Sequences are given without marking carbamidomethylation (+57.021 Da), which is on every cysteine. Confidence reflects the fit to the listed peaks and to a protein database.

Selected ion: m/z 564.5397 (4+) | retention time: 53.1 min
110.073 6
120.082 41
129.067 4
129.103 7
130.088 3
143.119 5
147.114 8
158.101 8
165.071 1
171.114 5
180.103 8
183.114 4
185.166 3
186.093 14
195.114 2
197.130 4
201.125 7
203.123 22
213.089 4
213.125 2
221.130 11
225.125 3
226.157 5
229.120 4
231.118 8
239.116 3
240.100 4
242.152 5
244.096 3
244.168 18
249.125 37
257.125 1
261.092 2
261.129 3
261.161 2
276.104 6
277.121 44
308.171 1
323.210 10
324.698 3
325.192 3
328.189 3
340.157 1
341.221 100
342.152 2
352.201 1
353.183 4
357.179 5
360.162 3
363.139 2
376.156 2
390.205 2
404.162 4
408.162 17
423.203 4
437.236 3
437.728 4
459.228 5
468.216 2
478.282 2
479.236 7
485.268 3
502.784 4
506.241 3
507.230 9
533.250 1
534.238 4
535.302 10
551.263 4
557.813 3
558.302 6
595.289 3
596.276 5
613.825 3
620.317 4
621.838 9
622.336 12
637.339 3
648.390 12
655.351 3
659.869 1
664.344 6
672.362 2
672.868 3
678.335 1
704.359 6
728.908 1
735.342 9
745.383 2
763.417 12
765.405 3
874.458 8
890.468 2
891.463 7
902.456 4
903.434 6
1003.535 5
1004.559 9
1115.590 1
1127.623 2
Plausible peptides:
#1 FEMVLDLM(ox)QQLQDLGHPPK 99%
Molecular formula: C100H159N25O30S2
Precursor mass error: +7.6 ppm
Bonds covered: 14 of 18
Protein: Peroxisomal biogenesis factor 19 (PEX19, P40855)
Location: 248-266
Fragment annotation: immonium H at 110.073, immonium F at 120.082, y1-H2O at 129.103, y1-NH3 at 130.088, y1 at 147.114, y3++ at 171.114, internal PP at 195.114, internal LD-CO at 201.125, internal MV-CO at 203.123, y2-H2O at 226.157, internal LD at 229.120, internal MV at 231.118, internal QL at 242.152, internal QD at 244.096, y2 at 244.168, a2 at 249.125, internal QQ at 257.125, internal EM at 261.092, internal LM(ox) at 261.129, internal M(ox)Q at 276.104, b2 at 277.121, y3-H2O at 323.210, y6++ at 324.698, internal VLD at 328.189, y3 at 341.221, internal EMV-H2O at 342.152, internal LQD at 357.179, internal EMV at 360.162, internal DLM(ox) at 376.156, internal M(ox)QQ at 404.162, b3 at 408.162, internal DLGH at 423.203, y8-H2O++ at 437.236, y8-NH3++ at 437.728, internal MVLD at 459.228, y4 at 478.282, a4 at 479.236, y9++ at 502.784, b4 at 507.230, y5 at 535.302, y10-H2O++ at 557.813, y10-NH3++ at 558.302, b5 at 620.317, y11-H2O++ at 621.838, y11-NH3++ at 622.336, y6 at 648.390, y12-CH4SO++ at 672.362, y12-CH4SO++ isotope at 672.868, y12++ at 704.359, b6 at 735.342, y7 at 763.417, y9 at 1004.559, y10-NH3 at 1115.590

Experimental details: Sampled organism(s): Homo sapiens. Protease: trypsin. The data were collected using HCD fragmentation.